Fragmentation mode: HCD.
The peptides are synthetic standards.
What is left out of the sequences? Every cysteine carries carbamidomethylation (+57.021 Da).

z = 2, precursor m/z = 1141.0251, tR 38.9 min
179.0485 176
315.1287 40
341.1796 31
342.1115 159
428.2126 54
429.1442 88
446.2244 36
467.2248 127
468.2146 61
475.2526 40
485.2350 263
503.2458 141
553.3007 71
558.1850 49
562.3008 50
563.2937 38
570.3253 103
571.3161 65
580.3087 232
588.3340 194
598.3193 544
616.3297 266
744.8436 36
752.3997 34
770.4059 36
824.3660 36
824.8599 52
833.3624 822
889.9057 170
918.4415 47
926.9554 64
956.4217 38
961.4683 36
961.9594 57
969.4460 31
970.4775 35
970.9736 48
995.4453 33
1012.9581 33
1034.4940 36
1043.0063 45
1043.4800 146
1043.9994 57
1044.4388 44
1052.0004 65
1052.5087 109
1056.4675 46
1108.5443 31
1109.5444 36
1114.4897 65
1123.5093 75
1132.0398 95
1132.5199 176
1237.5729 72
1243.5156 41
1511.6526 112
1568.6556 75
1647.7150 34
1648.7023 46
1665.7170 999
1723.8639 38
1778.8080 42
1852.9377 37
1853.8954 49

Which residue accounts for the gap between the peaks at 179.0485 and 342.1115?
Delta = 163.0630; match: tyrosine (Y) (residue mass 163.0633).

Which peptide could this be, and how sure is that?
GLSSGTLPGPGNEASRELESYC
Assignment confidence: 0.98
Alternatives: none in contention

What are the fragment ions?
- 179.0485: y1
- 342.1115: y2
- 429.1442: y3
- 558.1850: y4
- 956.4217: y7
- 1114.4897: y9
- 1243.5156: y10
- 1511.6526: y13
- 1568.6556: y14
- 1665.7170: y15
- 833.3624: y15^2
- 1778.8080: y16
- 889.9057: y16^2
- 503.2458: b6
- 616.3297: b7
- 770.4059: b9
- 1723.8639: b18
- 926.9554: b19^2
- 970.4775: b20^2
- 1052.0004: b21^2
- 1647.7150: y15-H2O
- 1648.7023: y15-NH3
- 824.3660: y15-H2O^2
- 824.8599: y15-NH3^2
- 485.2350: b6-H2O
- 598.3193: b7-H2O
- 752.3997: b9-H2O
- 918.4415: b19-NH3^2
- 961.4683: b20-H2O^2
- 961.9594: b20-NH3^2
- 1043.0063: b21-H2O^2
- 1043.4800: b21-NH3^2
- 475.2526: a6
- 588.3340: a7
- 1132.5199: parent-NH3^2
- 315.1287: internal-NEA
- 970.9736: b20^2 isotope
- 1052.5087: b21^2 isotope